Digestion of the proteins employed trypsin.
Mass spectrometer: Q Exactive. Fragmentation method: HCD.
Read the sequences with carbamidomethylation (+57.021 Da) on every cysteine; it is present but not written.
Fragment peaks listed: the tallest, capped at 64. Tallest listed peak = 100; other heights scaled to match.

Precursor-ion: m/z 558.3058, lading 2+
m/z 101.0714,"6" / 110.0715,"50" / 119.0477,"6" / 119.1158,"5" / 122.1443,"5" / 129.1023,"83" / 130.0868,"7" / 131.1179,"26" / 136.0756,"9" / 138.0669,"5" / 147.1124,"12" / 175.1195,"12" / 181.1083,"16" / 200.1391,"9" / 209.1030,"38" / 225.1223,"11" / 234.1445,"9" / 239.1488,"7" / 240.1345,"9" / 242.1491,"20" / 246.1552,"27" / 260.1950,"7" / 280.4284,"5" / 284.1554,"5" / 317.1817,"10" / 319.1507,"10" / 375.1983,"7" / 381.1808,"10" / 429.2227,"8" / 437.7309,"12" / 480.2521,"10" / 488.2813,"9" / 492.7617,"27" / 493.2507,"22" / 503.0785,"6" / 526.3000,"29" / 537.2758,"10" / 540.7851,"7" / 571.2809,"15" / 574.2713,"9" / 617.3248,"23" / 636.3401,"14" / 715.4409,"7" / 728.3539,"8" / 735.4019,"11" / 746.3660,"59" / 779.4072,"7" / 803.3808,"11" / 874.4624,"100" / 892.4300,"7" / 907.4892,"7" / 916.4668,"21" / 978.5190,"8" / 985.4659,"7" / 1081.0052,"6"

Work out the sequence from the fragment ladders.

Precursor m/z 558.3058, charge 2+, neutral mass 1114.597 Da.

In the y series, reading runs from the C-terminus and begins at water plus a proton (19.018):
y1 175.1195: +156.1017 = R
y2 246.1552: +71.0357 = A
y3 375.1983: +129.0431 = E
y4 488.2813: +113.0830 = L/I
y5 617.3248: +129.0435 = E
y6 746.3660: +129.0412 = E
y7 874.4624: +128.0964 = K
Subtract the last y ion from the whole peptide (MH+): 241.14 = perhaps L/I + Q (order unknown)

What the steps support is <gap 241.14>KEELEAR; they leave the rest open. Each L may be isoleucine.

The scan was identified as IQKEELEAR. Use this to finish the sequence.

241.14 Da is IQ, whose residues add up to 241.143.
The whole peptide comes to 1114.598 Da, against 1114.597 measured.

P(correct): 0.99
Fragment assignments:
ion	m/z
y7	874.4624
y6	746.3660
y8-18^2	492.7617
y2	246.1552
y5	617.3248
y8-17^2	493.2507
b2	242.1491
y7^2	437.7309
y1	175.1195
b2-17	225.1223
y4	488.2813
y7-17^2	429.2227
y6-18	728.3539
y3	375.1983
imm Q	101.0714